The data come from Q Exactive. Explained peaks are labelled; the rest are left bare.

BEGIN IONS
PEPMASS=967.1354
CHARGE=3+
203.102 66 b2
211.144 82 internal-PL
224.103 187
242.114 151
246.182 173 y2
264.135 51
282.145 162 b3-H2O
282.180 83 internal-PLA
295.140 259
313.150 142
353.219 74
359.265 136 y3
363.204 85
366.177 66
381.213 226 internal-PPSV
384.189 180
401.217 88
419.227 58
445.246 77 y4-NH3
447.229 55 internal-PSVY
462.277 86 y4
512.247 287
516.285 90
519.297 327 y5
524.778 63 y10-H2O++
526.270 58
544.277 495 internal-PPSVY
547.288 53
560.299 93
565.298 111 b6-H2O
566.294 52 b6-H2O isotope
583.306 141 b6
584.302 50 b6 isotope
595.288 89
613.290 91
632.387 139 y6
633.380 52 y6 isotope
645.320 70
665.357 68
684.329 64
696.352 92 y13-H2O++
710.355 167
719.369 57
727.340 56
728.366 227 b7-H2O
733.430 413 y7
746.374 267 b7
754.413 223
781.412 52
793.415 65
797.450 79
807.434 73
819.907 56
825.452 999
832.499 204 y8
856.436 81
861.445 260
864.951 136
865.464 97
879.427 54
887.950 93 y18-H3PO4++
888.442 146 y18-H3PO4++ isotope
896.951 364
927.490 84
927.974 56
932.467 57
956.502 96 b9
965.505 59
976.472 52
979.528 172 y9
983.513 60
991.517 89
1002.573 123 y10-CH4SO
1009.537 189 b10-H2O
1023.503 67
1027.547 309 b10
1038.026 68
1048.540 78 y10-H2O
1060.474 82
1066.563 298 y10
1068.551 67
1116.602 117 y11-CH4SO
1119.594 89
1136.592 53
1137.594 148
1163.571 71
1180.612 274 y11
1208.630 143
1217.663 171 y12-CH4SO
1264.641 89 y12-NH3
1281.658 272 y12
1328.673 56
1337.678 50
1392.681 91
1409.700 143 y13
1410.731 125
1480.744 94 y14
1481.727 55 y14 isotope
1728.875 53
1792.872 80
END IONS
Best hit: TTPPSVYPLAPGS[+79.9663]AAQTNSM[+15.9949]VTLGCLVK
P(correct): 98%
Modified residues: phosphorylation on S13 and oxidation on M20 | Elemental formula: C123H204N31O43PS2 | Share of listed intensity explained: 49% | Backbone bonds with an ion: 18 of 27 | Observed mass: 2898.384 Da